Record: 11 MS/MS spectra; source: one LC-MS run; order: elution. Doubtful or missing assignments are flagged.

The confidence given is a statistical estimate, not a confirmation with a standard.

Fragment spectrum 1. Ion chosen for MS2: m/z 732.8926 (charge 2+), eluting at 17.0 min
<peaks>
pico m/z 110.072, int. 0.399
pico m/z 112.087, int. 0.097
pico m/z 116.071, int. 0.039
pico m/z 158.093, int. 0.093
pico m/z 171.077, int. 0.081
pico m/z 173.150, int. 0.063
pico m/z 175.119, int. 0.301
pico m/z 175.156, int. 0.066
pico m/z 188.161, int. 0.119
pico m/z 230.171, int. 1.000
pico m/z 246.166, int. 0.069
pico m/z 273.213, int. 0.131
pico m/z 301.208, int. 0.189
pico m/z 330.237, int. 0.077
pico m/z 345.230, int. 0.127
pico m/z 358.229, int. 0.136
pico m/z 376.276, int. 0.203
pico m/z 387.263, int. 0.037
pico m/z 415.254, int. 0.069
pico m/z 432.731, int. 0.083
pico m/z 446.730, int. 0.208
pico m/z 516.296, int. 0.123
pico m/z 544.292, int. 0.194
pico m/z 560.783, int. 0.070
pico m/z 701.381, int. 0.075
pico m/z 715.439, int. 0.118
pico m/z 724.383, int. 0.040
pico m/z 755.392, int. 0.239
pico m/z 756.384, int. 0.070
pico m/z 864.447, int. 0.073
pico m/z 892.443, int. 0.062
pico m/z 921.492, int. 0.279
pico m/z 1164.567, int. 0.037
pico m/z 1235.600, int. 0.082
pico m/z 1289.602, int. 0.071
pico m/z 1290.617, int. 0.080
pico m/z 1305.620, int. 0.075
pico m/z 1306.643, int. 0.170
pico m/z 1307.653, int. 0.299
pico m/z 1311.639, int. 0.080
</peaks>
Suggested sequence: (tmt)-ANEPNHVELGR (confidence 99%)
Mass error: +1.5 ppm; Bond coverage: 7 of 10; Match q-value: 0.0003; Order not fixed by the main ion series: P4-N5, V7-E8, L9-G10
Assigned peaks:
y1+	175.119
y3+	345.230
y8+	921.492
y10+	1164.567
b1+	301.208
b2+	415.254
b3+	544.292
b5+	755.392
b6+	892.443
b6++	446.730
b8++	560.783
y1-NH3+	158.093
a1+	273.213
a2+	387.263
a3+	516.296
parent-NH3++	724.383
immonium H	110.072
immonium R-NH3	112.087
tag ion	230.171

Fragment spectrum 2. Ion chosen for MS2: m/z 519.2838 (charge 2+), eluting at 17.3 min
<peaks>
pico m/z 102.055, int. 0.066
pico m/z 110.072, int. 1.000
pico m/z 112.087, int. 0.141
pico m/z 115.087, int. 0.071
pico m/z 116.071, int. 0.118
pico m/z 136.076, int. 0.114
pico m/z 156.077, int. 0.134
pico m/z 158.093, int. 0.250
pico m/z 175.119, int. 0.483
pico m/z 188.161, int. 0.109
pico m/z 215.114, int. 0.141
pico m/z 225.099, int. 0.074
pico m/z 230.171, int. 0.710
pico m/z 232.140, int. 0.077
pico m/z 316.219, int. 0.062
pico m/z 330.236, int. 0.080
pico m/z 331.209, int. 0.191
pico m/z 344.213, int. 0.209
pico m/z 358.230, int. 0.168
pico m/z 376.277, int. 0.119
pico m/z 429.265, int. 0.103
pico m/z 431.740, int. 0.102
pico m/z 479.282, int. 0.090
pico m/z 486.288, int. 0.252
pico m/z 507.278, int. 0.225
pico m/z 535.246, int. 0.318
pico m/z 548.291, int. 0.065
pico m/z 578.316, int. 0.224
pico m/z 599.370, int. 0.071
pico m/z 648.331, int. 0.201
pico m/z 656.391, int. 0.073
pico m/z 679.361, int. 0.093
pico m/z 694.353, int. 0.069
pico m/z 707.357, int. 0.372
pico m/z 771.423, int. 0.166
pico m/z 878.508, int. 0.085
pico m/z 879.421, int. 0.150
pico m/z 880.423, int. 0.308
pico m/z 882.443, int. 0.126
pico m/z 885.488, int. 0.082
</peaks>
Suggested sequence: (tmt)-NYAEVGR (confidence 99%)
Mass error: +2.5 ppm; Bond coverage: 6 of 6; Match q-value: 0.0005; Order not fixed by the main ion series: none
Assigned peaks:
y1+	175.119
y2+	232.140
y3+	331.209
y6+	694.353
b1+	344.213
b2+	507.278
b3+	578.316
b4+	707.357
y1-NH3+	158.093
y2-NH3+	215.114
a1+	316.219
a2+	479.282
a4+	679.361
immonium E	102.055
immonium R-NH3	112.087
immonium Y	136.076
tag ion	230.171

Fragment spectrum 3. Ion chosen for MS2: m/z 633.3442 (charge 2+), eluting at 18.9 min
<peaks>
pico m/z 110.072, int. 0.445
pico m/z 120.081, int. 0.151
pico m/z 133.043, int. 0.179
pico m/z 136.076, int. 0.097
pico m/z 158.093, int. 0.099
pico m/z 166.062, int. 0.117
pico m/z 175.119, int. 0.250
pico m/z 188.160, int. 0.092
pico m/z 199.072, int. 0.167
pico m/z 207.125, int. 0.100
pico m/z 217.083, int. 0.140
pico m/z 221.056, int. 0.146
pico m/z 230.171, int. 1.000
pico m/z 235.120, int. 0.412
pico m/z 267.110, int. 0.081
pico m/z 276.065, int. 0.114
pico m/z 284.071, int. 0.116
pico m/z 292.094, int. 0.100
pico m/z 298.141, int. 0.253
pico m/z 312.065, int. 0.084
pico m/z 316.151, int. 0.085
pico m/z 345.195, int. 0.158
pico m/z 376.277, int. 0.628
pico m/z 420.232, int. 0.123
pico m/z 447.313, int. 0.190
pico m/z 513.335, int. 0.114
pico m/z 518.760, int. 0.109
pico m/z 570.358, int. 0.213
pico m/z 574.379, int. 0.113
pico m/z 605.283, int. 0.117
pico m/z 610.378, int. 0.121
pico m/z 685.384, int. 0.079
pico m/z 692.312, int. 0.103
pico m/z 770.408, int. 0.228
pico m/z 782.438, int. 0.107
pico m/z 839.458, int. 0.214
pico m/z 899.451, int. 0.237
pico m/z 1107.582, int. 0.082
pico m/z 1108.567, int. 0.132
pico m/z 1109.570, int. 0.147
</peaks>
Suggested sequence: (tmt)-DMESPTK(tmt) (confidence 95%)
Mass error: -0.0 ppm; Bond coverage: 4 of 6; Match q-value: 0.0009; Order not fixed by the main ion series: M2-E3, P5-T6
Assigned peaks:
y1+	376.277
y3+	574.379
b1+	345.195
b3+	605.283
b4+	692.312
tag ion	230.171

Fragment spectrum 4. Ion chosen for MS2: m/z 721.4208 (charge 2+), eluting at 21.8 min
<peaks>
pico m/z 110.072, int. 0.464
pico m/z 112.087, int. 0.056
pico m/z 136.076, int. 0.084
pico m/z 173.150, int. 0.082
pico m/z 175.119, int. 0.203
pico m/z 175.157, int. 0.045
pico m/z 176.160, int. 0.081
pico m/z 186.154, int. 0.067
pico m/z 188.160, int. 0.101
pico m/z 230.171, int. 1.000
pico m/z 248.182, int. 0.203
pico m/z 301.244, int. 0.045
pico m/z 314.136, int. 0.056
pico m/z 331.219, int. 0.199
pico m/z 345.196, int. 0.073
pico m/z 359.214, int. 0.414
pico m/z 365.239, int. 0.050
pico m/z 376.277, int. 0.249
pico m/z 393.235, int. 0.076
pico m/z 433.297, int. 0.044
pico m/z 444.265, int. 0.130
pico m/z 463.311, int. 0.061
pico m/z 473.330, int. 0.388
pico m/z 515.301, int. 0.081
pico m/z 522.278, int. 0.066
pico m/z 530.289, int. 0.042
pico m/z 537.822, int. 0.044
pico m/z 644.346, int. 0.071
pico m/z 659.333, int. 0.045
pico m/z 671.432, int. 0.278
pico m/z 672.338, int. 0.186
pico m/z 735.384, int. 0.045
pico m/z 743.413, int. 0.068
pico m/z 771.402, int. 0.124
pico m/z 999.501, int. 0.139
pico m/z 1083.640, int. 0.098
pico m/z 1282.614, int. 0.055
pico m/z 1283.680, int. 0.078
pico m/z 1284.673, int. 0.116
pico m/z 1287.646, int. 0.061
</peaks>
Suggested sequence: (tmt)-EPSEVPTPK(tmt) (confidence 99%)
Mass error: +2.8 ppm; Bond coverage: 5 of 8; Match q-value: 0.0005; Order not fixed by the main ion series: P2-E4, P6-T7
Assigned peaks:
y1+	376.277
y2+	473.330
y4+	671.432
b1+	359.214
b4+	672.338
a1+	331.219
a3+	515.301
a4+	644.346
int. PSE	314.136
tag ion	230.171

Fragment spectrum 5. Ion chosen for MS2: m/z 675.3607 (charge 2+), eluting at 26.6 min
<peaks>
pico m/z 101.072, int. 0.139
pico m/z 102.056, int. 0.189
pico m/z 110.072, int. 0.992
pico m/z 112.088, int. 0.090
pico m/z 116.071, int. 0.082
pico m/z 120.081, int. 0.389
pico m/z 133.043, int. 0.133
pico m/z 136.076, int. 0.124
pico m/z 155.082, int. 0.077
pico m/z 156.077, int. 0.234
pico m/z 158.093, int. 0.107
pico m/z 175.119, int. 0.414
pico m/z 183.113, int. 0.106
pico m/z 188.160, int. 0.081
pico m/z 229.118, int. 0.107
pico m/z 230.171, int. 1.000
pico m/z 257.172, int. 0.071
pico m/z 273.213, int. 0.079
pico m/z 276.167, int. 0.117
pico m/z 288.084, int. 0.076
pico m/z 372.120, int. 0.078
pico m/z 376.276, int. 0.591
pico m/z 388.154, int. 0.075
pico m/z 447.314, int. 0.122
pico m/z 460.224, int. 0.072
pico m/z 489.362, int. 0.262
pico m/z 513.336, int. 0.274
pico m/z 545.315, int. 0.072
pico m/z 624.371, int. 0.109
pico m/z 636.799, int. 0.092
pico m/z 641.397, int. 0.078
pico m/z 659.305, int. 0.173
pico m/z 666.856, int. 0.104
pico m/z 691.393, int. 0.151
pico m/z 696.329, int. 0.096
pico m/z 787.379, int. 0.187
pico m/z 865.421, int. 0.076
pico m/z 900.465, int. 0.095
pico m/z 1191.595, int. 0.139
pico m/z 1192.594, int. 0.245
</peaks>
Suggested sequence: (tmt)-ANEDQLFQR (confidence 90%)
Mass error: +9.6 ppm; Bond coverage: 4 of 8; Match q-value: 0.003; Order not fixed by the main ion series: A1-D4, F7-Q8
Assigned peaks:
y1+	175.119
y5+	691.393
b5+	787.379
b6+	900.465
y1-NH3+	158.093
a1+	273.213
immonium Q	101.072
immonium E	102.056
immonium R-NH3	112.088
immonium F	120.081
tag ion	230.171

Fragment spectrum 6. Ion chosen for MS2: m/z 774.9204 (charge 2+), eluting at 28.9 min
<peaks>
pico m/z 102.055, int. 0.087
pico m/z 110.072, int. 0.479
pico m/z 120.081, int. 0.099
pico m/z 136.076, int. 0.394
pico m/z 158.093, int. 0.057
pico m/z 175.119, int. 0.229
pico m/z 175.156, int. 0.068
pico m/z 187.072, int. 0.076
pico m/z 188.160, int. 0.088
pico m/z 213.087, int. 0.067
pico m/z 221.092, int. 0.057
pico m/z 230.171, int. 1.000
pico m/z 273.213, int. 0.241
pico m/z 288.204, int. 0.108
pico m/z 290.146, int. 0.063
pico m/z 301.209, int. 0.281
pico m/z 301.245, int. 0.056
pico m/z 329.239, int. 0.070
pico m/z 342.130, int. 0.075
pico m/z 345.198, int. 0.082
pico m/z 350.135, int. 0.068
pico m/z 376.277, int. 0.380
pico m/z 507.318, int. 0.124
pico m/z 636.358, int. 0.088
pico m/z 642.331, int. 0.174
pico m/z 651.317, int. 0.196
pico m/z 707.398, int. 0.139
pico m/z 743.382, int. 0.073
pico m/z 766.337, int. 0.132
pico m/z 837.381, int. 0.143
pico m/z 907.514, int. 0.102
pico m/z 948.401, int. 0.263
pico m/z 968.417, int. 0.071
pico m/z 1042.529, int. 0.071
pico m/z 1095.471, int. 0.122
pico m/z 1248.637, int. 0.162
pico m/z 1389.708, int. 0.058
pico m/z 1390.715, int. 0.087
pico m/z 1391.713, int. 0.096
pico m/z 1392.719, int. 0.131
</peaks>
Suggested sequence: (tmt)-APEDTVAEMK(tmt) (confidence 99%)
Mass error: -0.5 ppm; Bond coverage: 7 of 9; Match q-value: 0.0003; Order not fixed by the main ion series: P2-D4
Assigned peaks:
y1+	376.277
y2+	507.318
y3+	636.358
y4+	707.398
y6+	907.514
y9+	1248.637
b1+	301.209
b4+	642.331
b5+	743.382
b8+	1042.529
a1+	273.213
int. PED	342.130
immonium E	102.055
tag ion	230.171

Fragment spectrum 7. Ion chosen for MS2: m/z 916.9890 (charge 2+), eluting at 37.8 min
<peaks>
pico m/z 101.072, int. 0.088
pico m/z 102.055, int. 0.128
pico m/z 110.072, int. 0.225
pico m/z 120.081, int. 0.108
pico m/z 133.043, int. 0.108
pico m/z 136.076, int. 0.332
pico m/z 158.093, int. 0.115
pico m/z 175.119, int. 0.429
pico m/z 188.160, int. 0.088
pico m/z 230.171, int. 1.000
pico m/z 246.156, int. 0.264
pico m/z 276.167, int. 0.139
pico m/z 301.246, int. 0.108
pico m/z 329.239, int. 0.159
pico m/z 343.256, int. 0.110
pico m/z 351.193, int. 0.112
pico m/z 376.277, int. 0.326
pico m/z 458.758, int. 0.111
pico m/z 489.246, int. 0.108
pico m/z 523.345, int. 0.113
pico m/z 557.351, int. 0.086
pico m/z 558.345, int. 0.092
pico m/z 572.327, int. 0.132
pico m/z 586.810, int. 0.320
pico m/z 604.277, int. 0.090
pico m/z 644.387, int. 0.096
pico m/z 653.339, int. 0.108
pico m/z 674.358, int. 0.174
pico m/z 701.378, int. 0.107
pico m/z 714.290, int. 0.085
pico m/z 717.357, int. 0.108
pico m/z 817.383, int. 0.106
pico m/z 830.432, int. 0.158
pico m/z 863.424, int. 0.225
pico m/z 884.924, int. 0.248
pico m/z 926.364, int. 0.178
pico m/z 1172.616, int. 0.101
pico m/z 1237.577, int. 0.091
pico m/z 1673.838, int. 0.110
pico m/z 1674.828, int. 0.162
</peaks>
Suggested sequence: (tmt)-TVQIEASTVEIEER (confidence 60%)
Assigned peaks:
y1+	175.119
b3+	558.345
y1-NH3+	158.093
immonium Q	101.072
immonium E	102.055
tag ion	230.171

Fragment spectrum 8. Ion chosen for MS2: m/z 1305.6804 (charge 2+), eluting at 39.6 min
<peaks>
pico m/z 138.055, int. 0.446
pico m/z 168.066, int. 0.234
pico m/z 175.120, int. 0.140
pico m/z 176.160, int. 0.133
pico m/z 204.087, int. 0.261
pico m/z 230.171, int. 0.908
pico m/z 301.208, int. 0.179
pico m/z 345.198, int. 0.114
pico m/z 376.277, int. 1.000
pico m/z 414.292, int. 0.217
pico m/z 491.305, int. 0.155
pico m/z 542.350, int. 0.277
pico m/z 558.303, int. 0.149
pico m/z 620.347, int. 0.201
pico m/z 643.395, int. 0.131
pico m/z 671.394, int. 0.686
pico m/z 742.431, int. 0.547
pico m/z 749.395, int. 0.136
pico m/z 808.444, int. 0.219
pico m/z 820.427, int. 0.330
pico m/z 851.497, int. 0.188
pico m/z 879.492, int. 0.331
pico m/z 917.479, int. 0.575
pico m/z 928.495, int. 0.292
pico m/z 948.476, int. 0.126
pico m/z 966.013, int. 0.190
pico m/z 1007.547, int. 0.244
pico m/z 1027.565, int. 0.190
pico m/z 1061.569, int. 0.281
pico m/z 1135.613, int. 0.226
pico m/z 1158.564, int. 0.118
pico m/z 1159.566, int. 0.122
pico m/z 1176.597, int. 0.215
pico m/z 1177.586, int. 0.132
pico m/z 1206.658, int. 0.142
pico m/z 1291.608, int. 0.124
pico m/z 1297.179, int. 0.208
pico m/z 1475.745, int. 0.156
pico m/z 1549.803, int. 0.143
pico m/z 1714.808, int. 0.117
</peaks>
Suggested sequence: (tmt)-ALQEAHQQALDDLQAEEDK(tmt) (confidence 99%)
Mass error: +4.7 ppm; Bond coverage: 15 of 18; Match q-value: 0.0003; Order not fixed by the main ion series: A9-D11, L13-Q14
Assigned peaks:
y1+	376.277
y2+	491.305
y3+	620.347
y4+	749.395
y5+	820.427
y7+	1061.569
y8+	1176.597
y11+	1475.745
b1+	301.208
b2+	414.292
b3+	542.350
b4+	671.394
b5+	742.431
b6+	879.492
b7+	1007.547
b8+	1135.613
y8-NH3+	1159.566
a4+	643.395
a6+	851.497
tag ion	230.171

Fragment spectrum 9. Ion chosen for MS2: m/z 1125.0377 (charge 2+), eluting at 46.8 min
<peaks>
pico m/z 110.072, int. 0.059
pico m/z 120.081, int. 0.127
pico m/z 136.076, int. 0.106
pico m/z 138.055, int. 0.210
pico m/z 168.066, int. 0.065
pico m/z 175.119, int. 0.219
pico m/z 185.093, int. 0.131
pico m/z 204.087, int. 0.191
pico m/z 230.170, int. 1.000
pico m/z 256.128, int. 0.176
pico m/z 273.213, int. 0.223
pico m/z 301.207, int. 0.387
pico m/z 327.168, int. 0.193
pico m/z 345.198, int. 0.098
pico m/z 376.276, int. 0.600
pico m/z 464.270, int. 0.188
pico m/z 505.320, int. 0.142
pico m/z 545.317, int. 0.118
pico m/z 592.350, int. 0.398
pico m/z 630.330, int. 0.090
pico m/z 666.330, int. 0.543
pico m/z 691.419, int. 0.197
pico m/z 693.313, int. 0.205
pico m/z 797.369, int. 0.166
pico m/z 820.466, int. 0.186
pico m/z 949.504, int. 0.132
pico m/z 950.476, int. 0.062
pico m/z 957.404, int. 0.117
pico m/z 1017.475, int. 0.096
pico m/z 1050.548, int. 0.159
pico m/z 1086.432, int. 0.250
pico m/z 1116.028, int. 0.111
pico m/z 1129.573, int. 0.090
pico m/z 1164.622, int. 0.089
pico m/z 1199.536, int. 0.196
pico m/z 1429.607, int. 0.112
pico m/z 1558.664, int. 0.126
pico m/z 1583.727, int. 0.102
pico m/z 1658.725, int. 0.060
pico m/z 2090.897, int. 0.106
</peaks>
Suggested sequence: (tmt)-AYSDMC(cam)ELTEEVSEK(tmt) (confidence 99%)
Mass error: -1.6 ppm; Bond coverage: 13 of 14; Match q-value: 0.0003; Order not fixed by the main ion series: S3-D4
Assigned peaks:
y1+	376.276
y2+	505.320
y3+	592.350
y4+	691.419
y5+	820.466
y6+	949.504
y7+	1050.548
y11+	1583.727
b1+	301.207
b2+	464.270
b4+	666.330
b5+	797.369
b6+	957.404
b7+	1086.432
b8+	1199.536
b10+	1429.607
b11+	1558.664
a1+	273.213
parent-H2O++	1116.028
immonium Y	136.076
tag ion	230.170

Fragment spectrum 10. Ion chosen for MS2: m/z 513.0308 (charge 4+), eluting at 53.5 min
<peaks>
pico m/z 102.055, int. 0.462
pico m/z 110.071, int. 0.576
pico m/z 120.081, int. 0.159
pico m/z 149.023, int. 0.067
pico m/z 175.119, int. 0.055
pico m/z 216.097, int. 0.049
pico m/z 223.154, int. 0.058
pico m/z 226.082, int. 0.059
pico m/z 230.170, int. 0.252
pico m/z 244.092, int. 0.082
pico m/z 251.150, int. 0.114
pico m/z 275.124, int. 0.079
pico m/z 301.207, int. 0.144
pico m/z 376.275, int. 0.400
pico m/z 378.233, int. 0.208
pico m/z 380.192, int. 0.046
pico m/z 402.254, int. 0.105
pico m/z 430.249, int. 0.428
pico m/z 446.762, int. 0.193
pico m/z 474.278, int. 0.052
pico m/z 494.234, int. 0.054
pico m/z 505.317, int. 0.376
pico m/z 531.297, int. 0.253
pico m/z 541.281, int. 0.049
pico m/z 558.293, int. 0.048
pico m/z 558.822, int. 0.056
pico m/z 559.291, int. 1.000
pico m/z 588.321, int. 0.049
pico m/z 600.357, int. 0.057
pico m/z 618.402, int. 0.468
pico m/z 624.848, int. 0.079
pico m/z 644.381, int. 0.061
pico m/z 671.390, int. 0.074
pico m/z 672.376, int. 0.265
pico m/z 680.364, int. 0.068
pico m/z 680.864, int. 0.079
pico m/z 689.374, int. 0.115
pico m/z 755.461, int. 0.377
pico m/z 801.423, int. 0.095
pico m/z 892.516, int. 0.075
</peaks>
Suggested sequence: (tmt)-AEELENELHHLEK(tmt) (confidence 99%)
Mass error: -0.2 ppm; Bond coverage: 10 of 12; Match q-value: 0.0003; Order not fixed by the main ion series: N6-L8
Assigned peaks:
y1+	376.275
y2+	505.317
y3+	618.402
y4+	755.461
y4++	378.233
y5+	892.516
y5++	446.762
y8++	624.848
y9++	689.374
b1+	301.207
b2+	430.249
b3+	559.291
b4+	672.376
b5+	801.423
y7-H2O++	558.822
y9-H2O++	680.364
b3-H2O+	541.281
a2+	402.254
a3+	531.297
a4+	644.381
int. EN-CO	216.097
int. LH-CO	223.154
int. EN-H2O	226.082
int. EN	244.092
int. LH	251.150
int. HH	275.124
int. ELH	380.192
int. NELH	494.234
immonium E	102.055
immonium H	110.071
tag ion	230.170
y9-H2O++ iso1	680.864

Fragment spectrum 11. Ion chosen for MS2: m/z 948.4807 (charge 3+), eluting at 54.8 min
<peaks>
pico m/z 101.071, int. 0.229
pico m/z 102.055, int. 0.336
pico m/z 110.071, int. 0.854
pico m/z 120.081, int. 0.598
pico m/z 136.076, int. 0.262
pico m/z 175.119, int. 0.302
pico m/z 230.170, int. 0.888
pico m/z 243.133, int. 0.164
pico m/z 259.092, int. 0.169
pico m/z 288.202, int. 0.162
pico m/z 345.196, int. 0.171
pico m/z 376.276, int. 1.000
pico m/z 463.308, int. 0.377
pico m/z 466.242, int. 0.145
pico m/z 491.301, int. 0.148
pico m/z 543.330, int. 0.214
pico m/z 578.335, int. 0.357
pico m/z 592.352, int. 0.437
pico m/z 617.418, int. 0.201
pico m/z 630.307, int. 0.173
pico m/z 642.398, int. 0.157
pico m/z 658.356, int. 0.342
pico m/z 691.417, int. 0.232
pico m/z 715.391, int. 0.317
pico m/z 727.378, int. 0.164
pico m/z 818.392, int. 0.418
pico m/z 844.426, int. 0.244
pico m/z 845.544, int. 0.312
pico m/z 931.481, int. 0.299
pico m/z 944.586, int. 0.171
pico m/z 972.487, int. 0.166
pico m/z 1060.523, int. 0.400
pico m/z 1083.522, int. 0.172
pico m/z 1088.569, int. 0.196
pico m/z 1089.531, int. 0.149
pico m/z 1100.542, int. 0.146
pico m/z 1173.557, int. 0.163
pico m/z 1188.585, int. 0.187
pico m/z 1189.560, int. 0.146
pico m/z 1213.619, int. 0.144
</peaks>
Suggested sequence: (tmt)-DALEC(cam)LEQAEEIIQQEHSDK(tmt) (confidence 99%)
Mass error: +5.0 ppm; Bond coverage: 14 of 19; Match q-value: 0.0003; Order not fixed by the main ion series: A2-E4, A9-I12
Assigned peaks:
y1+	376.276
y2+	491.301
y3+	578.335
y4+	715.391
y5+	844.426
y6+	972.487
y7+	1100.542
y8+	1213.619
b1+	345.196
b4+	658.356
b5+	818.392
b6+	931.481
b7+	1060.523
b8+	1188.585
y7-NH3+	1083.522
int. LE	243.133
int. EE	259.092
immonium Q	101.071
immonium E	102.055
immonium H	110.071
tag ion	230.170

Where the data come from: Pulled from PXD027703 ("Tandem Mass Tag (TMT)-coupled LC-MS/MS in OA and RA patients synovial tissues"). The sample was prepared from Homo sapiens. Quantitative proteomics comparing synovial tissue from rheumatoid arthritis and osteoarthritis patients undergoing joint replacement. Patient samples were pooled into three groups per disease, TMT-labelled, combined into one multiplex and fractionated by high pH reversed phase; each run is one fraction of the mixed sample. Recorded for this sample: run type: fraction series; material: synovial tissue; mixed groups: rheumatoid arthritis pools and osteoarthritis pools; extract: high pH reversed-phase peptide fraction. Proteins were proteolysed with trypsin. Which instrument and fragmentation? Q Exactive and HCD.